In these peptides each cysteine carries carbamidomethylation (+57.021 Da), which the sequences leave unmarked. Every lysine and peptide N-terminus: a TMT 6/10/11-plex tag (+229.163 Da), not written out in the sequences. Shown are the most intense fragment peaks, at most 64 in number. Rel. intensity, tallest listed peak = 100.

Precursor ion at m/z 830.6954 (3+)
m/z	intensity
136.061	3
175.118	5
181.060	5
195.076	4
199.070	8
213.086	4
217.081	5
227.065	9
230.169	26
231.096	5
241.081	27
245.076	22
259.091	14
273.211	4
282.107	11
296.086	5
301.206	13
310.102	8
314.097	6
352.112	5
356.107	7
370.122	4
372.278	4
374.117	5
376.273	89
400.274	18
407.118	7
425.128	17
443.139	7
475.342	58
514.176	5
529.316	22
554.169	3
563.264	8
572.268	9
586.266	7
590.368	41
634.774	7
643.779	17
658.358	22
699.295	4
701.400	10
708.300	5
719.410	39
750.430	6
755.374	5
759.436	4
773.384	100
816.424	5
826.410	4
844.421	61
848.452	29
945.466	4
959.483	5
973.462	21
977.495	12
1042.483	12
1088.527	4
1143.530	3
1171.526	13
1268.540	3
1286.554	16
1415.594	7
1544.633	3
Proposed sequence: AVEEDAES[Phospho]EDEEEEDVK
Chance of being right: 99%
Modified residues: phosphorylation on S8; Chemical formula: C93[13C]8H159N20[15N]2O48P; Theoretical neutral mass: 2489.0624 Da; Mass error: +0.8 ppm; Matched intensity: 80%; Bond coverage: 13 of 16; Protein match: Nucleophosmin (NPM1, P06748); Species: Homo sapiens; Measured neutral mass: 2489.064 Da; Order not fixed by the main ion series: S8-E11
Peaks accounted for: int ED-CO at 217.081; int ED-H2O at 227.065; whole tag at 230.169; int EE-CO at 231.096; int EE-H2O at 241.081; int ED at 245.076; int EE at 259.091; a1 at 273.211; b1 at 301.206; int EED-H2O at 356.107; a2 at 372.278; int EED at 374.117; y1 at 376.273; b2 at 400.274; y2 at 475.342; b3 at 529.316; y3 at 590.368; b4 at 658.358; y4-H2O at 701.400; y4 at 719.410; b5-H2O at 755.374; b5 at 773.384; a6 at 816.424; b6-H2O at 826.410; b6 at 844.421; y5 at 848.452; a7 at 945.466; y6-H2O at 959.483; b7 at 973.462; y6 at 977.495; b8-H3PO4 at 1042.483; y7-H2O at 1088.527; b9-H3PO4 at 1171.526; b10-H3PO4 at 1286.554; b11-H3PO4 at 1415.594; b12-H3PO4 at 1544.633

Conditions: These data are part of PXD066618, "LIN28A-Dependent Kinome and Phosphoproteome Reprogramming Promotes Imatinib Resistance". The biological material was derived from Homo sapiens. SP3 cleanup, LysC/trypsin digestion, TMT-11plex labelling with pervanadate-treated pTyr booster channel; SH2-superbinder pTyr enrichment then Ti4+-IMAC pSer/pThr enrichment; high-pH reversed-phase fractionation; nanoLC C18 on a Q Exactive Plus in DDA mode. Conditions of this sample: material: cells; medium: IMDM with GlutaMAX and 10% fetal bovine serum; extract: pSer/pThr phosphopeptides (Ti4+-IMAC). Proteolysis: trypsin. Fragmentation: HCD; instrument: Q Exactive Plus.